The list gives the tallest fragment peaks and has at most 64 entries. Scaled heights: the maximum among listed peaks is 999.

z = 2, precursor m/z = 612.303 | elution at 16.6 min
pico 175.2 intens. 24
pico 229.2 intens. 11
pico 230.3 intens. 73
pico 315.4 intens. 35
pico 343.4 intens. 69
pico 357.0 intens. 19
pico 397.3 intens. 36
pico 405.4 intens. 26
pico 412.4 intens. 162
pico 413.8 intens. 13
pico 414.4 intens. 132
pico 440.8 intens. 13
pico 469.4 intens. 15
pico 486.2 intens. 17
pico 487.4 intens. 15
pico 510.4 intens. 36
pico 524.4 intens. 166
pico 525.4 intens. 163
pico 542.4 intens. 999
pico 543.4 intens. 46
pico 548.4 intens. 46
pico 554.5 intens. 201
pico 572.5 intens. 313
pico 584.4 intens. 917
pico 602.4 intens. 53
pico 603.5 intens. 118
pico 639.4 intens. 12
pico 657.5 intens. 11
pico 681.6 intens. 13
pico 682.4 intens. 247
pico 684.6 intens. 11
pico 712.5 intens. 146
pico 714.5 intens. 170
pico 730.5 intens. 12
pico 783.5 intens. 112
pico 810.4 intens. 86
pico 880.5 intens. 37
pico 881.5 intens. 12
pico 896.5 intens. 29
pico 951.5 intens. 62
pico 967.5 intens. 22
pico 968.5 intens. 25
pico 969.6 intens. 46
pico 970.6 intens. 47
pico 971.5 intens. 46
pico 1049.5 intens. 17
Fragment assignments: 175.2 y1, 315.4 a1, 343.4 b1, 397.3 y4-NH3, 412.4 b2-H3PO4, 414.4 y4, 469.4 b3-H3PO4, 510.4 b2, 524.4 y5-H2O, 542.4 y5, 543.4 y5 iso1, 584.4 b4-H3PO4, 603.5 precursor-H2O(2+), 639.4 y6-H2O, 682.4 b4, 712.5 b5-H3PO4, 714.5 y7, 783.5 y8-H3PO4, 810.4 b5, 880.5 b7-H3PO4, 951.5 b8-H3PO4, 1049.5 b8
Sequence: (tmt)-LS(ph)GDQPAAR
Confidence in the match: 99%
Mods: a TMT 6/10/11-plex tag on the N-terminus and phosphorylation on S2 | Molecular formula: C45[13C]4H84N14[15N]O19P | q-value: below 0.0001 | Source protein: Treacle protein (TCOF1, Q13428) | Observed mass: 1222.591 Da

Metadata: This one is from Homo sapiens. The study asks which protein expression and phosphorylation changes follow microtubule depolymerization by vincristine in G1-phase primary acute lymphoblastic leukemia cells. Elutriated G1 cells were treated with vehicle or vincristine for 12 h, with or without palbociclib pretreatment to block death induction, in biological triplicate and measured by TMT-multiplexed phosphoproteomics and total proteomics. Experimental condition: strain: ALL-5 primary acute lymphoblastic leukemia cells; material: cells (G1 phase, elutriated); health: acute lymphoblastic leukemia; medium: Iscove's Modified Dulbecco's Medium with supplements; extract: phosphopeptide enriched (TiO2 and Fe-NTA). Digestion: trypsin. For these measurements the instrument was Orbitrap Fusion Lumos. The fragment scans are low resolution (about ±0.5 m/z).